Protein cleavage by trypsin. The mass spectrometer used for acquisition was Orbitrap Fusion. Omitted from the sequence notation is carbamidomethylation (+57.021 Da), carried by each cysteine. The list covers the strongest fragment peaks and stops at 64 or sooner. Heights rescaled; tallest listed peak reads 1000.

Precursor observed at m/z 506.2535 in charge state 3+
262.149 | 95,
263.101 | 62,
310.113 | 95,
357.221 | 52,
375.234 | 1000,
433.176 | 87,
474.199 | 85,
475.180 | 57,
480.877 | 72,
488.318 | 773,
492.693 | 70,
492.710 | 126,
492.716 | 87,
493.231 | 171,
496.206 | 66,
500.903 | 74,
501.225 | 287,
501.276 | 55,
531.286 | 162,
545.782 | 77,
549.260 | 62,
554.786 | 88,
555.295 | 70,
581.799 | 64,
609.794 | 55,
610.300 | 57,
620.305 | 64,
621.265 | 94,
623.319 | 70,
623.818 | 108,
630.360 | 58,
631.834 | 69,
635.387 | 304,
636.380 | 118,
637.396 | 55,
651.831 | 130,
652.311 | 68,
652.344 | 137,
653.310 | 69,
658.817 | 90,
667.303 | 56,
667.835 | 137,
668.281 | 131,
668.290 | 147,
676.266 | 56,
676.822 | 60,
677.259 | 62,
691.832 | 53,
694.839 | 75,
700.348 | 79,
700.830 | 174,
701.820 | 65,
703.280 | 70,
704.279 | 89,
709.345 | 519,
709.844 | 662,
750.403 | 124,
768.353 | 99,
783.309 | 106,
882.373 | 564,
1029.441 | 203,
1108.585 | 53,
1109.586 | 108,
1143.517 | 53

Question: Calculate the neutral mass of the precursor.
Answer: 1515.739 Da, calculated as (m/z − 1.00728) × 3.

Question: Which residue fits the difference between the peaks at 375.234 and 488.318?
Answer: For a gap of 113.084, the match is leucine or isoleucine (L/I), with residue mass 113.084.

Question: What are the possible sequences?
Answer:
* VDGHPFNDFIISR - confident

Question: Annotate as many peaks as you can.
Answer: 262.149 = y2, 263.101 = internal-DF, 310.113 = internal-DGH, 357.221 = y3-H2O, 375.234 = y3, 433.176 = b8-NH3++, 474.199 = internal-PFND, 488.318 = y4, 545.782 = y9-H2O++, 554.786 = y9++, 621.265 = internal-PFNDF, 623.319 = y10++, 623.818 = y10++ iso1, 635.387 = y5, 651.831 = y11++, 653.310 = b6, 700.348 = y12-H2O++, 700.830 = y12-NH3++, 709.345 = y12++, 709.844 = y12++ iso1, 750.403 = y6, 882.373 = b8, 1029.441 = b9, 1108.585 = y9

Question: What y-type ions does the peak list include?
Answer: y2, y3, y4, y5, y6, y9, y10, y11 and y12.

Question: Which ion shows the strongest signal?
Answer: For m/z 375.234, the assignment is y3: the last 3 residues (ISR), charge 1+.

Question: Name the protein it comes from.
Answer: Gluconate 5-dehydrogenase (SAMN02927916_4170, A0ABY0M2J4, Flavobacterium anhuiense), residues 202 to 214 (not unique: other genes encoding it, 2).

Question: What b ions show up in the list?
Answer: b6, b8 and b9.